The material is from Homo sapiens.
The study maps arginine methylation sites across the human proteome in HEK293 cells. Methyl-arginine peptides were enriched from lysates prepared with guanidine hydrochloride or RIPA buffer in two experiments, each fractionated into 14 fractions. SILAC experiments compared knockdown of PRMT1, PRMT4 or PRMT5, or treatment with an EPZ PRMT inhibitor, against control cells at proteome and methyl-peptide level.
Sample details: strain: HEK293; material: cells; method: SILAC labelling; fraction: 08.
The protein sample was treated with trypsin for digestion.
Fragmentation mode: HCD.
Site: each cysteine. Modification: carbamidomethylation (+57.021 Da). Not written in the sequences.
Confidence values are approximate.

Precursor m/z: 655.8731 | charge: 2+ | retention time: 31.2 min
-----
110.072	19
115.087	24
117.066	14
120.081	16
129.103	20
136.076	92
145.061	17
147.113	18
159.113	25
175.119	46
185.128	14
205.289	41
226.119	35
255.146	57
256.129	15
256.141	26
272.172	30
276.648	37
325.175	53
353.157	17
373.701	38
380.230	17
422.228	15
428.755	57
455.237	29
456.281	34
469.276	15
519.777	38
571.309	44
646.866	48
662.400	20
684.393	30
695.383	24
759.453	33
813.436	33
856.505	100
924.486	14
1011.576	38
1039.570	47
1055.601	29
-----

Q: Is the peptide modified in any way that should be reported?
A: Yes. Modification list: acetylation on the N-terminus.

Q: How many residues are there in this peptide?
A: Length: 13 residues.

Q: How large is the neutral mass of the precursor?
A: 1309.732 Da, calculated as (m/z − 1.00728) × 2.

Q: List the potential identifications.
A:
  (ac)-GRGAAPPPPPVPR, near certain, 99%

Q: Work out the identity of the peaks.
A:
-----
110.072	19 [unknown]
115.087	24 [unknown]
117.066	14 [unknown]
120.081	16 [unknown]
129.103	20 [unknown]
136.076	92 [unknown]
145.061	17 [unknown]
147.113	18 [unknown]
159.113	25 [unknown]
175.119	46 [y1]
185.128	14 [unknown]
205.289	41 [unknown]
226.119	35 [unknown]
255.146	57 [y2-17]
256.129	15 [unknown]
256.141	26 [b2]
272.172	30 [y2]
276.648	37 [b6^2]
325.175	53 [b7^2]
353.157	17 [unknown]
373.701	38 [b8^2]
380.230	17 [y7^2]
422.228	15 [b9^2]
428.755	57 [y8^2]
455.237	29 [b5]
456.281	34 [unknown]
469.276	15 [unknown]
519.777	38 [unknown]
571.309	44 [unknown]
646.866	48 [precursor-18^2]
662.400	20 [y6]
684.393	30 [unknown]
695.383	24 [unknown]
759.453	33 [y7]
813.436	33 [unknown]
856.505	100 [y8]
924.486	14 [unknown]
1011.576	38 [a11]
1039.570	47 [b11]
1055.601	29 [y11]
-----

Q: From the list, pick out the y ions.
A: y1, y2, y6, y7, y8 and y11.

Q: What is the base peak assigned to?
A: The signal at m/z 856.505 is annotated y8: the last 8 residues (PPPPPVPR), charge 1+.

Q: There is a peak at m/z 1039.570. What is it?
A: m/z 1039.570 is due to b11, that is, the first 11 residues (GRGAAPPPPPV), charge 1+.

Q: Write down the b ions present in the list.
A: b2, b5, b6, b7, b8, b9 and b11.